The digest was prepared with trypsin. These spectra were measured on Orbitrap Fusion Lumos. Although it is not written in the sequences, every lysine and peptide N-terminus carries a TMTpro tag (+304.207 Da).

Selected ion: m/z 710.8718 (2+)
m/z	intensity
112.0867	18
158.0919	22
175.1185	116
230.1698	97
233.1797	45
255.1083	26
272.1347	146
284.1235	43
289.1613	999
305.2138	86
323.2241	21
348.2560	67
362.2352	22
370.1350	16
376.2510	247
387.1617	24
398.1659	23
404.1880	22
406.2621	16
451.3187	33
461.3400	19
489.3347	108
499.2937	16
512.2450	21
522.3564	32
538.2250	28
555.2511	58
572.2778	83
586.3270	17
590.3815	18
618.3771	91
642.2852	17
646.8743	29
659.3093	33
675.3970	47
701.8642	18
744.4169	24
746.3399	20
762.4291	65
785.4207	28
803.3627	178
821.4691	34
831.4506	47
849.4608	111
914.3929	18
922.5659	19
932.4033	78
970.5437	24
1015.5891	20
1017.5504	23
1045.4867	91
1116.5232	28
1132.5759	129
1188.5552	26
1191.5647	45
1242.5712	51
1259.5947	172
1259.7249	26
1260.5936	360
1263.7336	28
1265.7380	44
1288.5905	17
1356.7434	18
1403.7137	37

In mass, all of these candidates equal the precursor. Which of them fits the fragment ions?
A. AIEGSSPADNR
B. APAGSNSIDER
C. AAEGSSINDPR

(A)
Number of matched b and y ions: 17 for A, 3 for B and 3 for C.

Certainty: secure, 99%
Fragment assignments: {"imm R-NH3": 112.0867, "y1-NH3": 158.0919, "y1": 175.1185, "y2-NH3": 272.1347, "internal PAD": 284.1235, "y2": 289.1613, "intact tag": 305.2138, "a1": 348.2560, "b1": 376.2510, "y3-NH3": 387.1617, "internal PADN": 398.1659, "y3": 404.1880, "a2": 461.3400, "b2": 489.3347, "y5-NH3": 555.2511, "y5": 572.2778, "a3": 590.3815, "b3": 618.3771, "y6-NH3": 642.2852, "y6": 659.3093, "b4": 675.3970, "prec-H2O 2+": 701.8642, "b5-H2O": 744.4169, "y7": 746.3399, "b5": 762.4291, "y8": 803.3627, "a6": 821.4691, "b6-H2O": 831.4506, "b6": 849.4608, "y9-H2O": 914.3929, "y9": 932.4033, "b8": 1017.5504, "y10": 1045.4867, "b9": 1132.5759}